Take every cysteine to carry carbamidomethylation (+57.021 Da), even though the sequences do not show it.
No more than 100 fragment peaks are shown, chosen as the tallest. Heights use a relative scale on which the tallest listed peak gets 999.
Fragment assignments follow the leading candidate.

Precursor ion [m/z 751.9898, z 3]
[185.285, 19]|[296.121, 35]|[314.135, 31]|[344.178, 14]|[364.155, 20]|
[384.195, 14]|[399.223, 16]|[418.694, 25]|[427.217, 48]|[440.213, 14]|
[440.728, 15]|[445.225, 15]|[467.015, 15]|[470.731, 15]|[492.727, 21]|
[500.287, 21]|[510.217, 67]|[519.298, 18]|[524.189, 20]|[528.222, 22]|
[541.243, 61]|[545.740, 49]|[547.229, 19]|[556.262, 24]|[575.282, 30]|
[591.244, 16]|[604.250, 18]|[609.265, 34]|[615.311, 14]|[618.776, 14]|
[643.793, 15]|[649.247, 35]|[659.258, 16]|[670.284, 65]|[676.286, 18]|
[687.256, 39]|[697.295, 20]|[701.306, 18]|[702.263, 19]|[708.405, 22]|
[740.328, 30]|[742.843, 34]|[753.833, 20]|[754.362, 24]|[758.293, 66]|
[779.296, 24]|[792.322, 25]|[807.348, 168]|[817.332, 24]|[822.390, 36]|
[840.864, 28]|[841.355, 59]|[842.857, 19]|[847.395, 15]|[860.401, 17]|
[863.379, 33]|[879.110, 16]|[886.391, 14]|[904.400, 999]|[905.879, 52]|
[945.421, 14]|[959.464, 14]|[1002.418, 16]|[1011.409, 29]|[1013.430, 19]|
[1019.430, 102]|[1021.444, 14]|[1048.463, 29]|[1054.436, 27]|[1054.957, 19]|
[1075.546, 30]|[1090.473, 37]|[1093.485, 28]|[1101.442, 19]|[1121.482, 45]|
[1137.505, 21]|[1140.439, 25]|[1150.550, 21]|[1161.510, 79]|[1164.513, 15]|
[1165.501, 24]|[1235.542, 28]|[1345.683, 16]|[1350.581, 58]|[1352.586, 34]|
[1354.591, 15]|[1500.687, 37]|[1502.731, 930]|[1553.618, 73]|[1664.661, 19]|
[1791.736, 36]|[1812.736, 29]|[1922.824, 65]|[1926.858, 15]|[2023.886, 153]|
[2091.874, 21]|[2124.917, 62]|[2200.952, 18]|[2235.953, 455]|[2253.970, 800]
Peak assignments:
- y4, 541.243
- y5, 670.284
- y6, 807.348
- y7, 904.400
- y8, 1019.430
- y8++, 510.217
- y9, 1090.473
- y9++, 545.740
- y10, 1161.510
- y14++, 840.864
- y16, 1922.824
- y17, 2023.886
- y18, 2124.917
- b4, 445.225
- b9, 1093.485
- b9++, 547.229
- b10, 1164.513
- b11, 1235.542
- b12, 1350.581
- b18++, 1054.436
- y7-H2O, 886.391
- y8-NH3, 1002.418
- y15-H2O, 1791.736
- b3-H2O, 314.135
- b4-H2O, 427.217
- b5-H2O, 556.262
- b11-H2O++, 609.265
- p, 2253.970
- int(PHECY), 687.256
- int(PHECYA), 758.293
What it could be: {"ETTLEKCCAAADPHECYAK": "99%"}
Modifications: only the fixed ones; Molecular formula: C92H144N26O34S3; Share of listed intensity explained: 52%; Backbone bonds with an ion: 13 of 18; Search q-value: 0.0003; Protein match: Albumin (ALB, P02768); Protein's organism: Homo sapiens; Specificity: one end was not made by the enzyme

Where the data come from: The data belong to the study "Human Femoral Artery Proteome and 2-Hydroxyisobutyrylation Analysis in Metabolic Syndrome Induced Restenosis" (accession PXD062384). Organism of origin: Homo sapiens. Tissue ground in liquid nitrogen, lysed in Triton X-100 buffer with protease inhibitors, acetone precipitated, trypsin digested, reduced and alkylated, desalted on Strata X SPE; Khib peptide enrichment for the modification analysis; timsTOF Pro LC-MS/MS. The proteins had been digested by trypsin. What were the spectra measured on? timsTOF Pro. Note that fragments of known charge are reported as if singly charged.